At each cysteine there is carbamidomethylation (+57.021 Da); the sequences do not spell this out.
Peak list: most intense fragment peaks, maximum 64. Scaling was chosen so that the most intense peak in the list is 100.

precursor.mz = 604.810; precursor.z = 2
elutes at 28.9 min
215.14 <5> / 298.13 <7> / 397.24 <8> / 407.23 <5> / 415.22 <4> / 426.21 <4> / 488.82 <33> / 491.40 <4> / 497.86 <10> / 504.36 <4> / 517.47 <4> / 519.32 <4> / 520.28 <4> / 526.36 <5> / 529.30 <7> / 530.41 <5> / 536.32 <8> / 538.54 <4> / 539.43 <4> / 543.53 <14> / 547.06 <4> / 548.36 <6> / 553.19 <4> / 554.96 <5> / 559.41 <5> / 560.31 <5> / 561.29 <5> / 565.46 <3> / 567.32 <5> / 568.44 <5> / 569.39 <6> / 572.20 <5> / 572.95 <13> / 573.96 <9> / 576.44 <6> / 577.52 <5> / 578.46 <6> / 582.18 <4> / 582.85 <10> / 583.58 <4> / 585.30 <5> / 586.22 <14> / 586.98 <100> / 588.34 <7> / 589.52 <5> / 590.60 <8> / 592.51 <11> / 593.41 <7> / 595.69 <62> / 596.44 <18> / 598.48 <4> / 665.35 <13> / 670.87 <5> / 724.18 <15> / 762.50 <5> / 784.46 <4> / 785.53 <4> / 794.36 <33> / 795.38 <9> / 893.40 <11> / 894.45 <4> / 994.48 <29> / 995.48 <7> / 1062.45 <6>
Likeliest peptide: LTTVEEELM[Oxidation]K (99%)
Modifications: oxidation on M9
Formula: C51H89N11O20S
Theoretical neutral mass: 1207.6006 Da
Share of listed intensity explained: 42%
Backbone bonds with an ion: 8 of 9
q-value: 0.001
Neutral mass: 1207.605 Da
Residues the ladder does not order: L8-M9
Ion assignments: b2 at 215.14; b3-H2O at 298.13; b4-H2O at 397.24; y3 at 407.23; b4 at 415.22; y8-H2O^2 at 488.82; y8^2 at 497.86; y4-NH3 at 519.32; b5-H2O at 526.36; y4 at 536.32; y9^2 at 548.36; precursor-H2O^2 at 595.69; y5 at 665.35; b7-H2O at 784.46; y6 at 794.36; y6+i at 795.38; y7 at 893.40; y7+i at 894.45; y8 at 994.48; y8+i at 995.48; b9 at 1062.45

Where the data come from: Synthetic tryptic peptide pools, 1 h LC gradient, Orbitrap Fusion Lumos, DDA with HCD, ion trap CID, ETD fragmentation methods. Recorded for this sample: run type: standard; material: synthetic tryptic peptide pool. The method of fragmentation was CID. Fragment m/z values are accurate only to about 0.5. No biological sample was used; the peptides were synthesised.